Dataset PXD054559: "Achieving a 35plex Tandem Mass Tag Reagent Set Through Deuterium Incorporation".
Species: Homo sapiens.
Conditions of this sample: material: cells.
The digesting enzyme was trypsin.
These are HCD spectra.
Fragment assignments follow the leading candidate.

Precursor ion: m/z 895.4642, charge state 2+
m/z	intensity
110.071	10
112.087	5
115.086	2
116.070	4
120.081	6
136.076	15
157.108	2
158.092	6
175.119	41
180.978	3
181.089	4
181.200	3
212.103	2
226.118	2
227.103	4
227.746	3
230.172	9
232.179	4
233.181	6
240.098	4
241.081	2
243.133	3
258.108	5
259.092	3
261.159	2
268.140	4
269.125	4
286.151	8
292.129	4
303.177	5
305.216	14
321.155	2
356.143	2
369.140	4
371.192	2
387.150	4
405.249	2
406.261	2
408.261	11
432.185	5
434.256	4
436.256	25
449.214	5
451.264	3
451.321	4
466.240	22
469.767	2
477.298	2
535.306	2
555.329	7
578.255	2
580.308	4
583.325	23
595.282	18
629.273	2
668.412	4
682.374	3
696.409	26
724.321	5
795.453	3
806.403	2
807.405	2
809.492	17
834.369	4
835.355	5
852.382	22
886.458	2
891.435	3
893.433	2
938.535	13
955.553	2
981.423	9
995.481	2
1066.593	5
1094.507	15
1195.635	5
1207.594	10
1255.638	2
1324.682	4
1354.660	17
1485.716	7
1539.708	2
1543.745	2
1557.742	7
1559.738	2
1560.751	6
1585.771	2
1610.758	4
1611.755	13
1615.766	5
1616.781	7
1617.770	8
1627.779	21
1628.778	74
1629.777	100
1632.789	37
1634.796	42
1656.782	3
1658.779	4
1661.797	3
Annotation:
m/z 175.12: y1 +R
m/z 303.18: y2 +Q
m/z 466.24: y3 +Y
m/z 595.28: y4 +E
m/z 724.32: y5 +E
m/z 852.38: y6 +Q
m/z 981.42: y7 +E
m/z 1094.51: y8 +L
m/z 1207.59: y9 +I
m/z 1354.66: y10 +F
m/z 436.26: b1 +[+304.2071]-M
m/z 583.33: b2 +F
m/z 696.41: b3 +I
m/z 809.49: b4 +L
m/z 938.54: b5 +E
m/z 1066.59: b6 +Q
m/z 1195.64: b7 +E
m/z 1324.68: b8 +E
m/z 157.11: y1-18
m/z 158.09: y1-17
m/z 286.15: y2-17
m/z 449.21: y3-17
m/z 578.26: y4-17
m/z 834.37: y6-18
m/z 835.36: y6-17
m/z 408.26: a1
m/z 555.33: a2
m/z 668.41: a3
m/z 886.46: precursor-18^2
m/z 240.10: internal EQ-18
m/z 241.08: internal EE-18
m/z 243.13: internal LE
m/z 258.11: internal EQ
m/z 259.09: internal EE
m/z 261.16: internal FI
m/z 292.13: internal YQ
m/z 369.14: internal EQE-18
m/z 371.19: internal LEQ
m/z 387.15: internal EQE
m/z 112.09: R-17 immonium
m/z 120.08: F immonium
m/z 136.08: Y immonium
m/z 305.22: tag ion
Top candidate: [+304.2071]-MFILEQEEYQR, very high, 99%
Modifications: a TMTpro tag on the N-terminus
Formula: C74[13C]7H125N17[15N]2O24S
Error: +5.4 ppm
Share of listed intensity explained: 46%
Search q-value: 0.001
Observed mass: 1788.914 Da
Peptide ends: one end was not made by the enzyme
Residues whose order the peaks leave open: none